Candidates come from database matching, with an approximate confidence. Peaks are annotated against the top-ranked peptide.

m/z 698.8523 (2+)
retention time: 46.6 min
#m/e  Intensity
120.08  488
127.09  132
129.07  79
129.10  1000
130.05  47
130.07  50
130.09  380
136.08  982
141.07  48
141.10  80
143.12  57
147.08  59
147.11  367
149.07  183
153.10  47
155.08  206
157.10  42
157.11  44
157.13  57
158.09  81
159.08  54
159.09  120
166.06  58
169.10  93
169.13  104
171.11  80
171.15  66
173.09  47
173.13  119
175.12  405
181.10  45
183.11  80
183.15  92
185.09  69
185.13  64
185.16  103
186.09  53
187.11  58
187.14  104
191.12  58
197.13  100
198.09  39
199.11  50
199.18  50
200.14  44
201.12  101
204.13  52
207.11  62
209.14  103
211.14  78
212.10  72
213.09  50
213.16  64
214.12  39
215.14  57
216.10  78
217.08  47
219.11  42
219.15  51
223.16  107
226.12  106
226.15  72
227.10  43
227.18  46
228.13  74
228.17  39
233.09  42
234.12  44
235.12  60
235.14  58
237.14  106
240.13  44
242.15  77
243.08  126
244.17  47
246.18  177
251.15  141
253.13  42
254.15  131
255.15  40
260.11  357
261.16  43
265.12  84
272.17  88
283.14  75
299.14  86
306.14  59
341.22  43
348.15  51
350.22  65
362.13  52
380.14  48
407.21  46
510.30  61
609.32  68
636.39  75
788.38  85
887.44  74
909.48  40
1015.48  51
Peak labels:
- 147.11: y1 +K
- 246.18: y2 +V
- 510.30: y4 +TY
- 788.38: y6 +YD
- 260.11: b2 +MQ
- 609.32: b5 +IHV
- 129.10: y1-H2O
- 130.09: y1-NH3
- 228.17: y2-H2O
- 243.08: b2-NH3
- 350.22: internal IHV
- 362.13: internal YDT-H2O
- 380.14: internal YDT
- 136.08: Imm-Y
Rank 1: MQIHVYDTYVK (high, 99%)
Modified residues: none
Formula: C64H97N15O18S
Monoisotopic mass: 1395.6857 Da
Share of listed intensity explained: 36%
Order not shown by the fragments: M1-Q2, I3-V5, Y6-D7, T8-Y9

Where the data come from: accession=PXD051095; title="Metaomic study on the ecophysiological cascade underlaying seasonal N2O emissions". Sample conditions: organism: wastewater treatment plant microbial community; extract: total protein, tryptic peptides. The digesting enzyme was trypsin. Precursors were fragmented using HCD; instrument: Q Exactive Plus.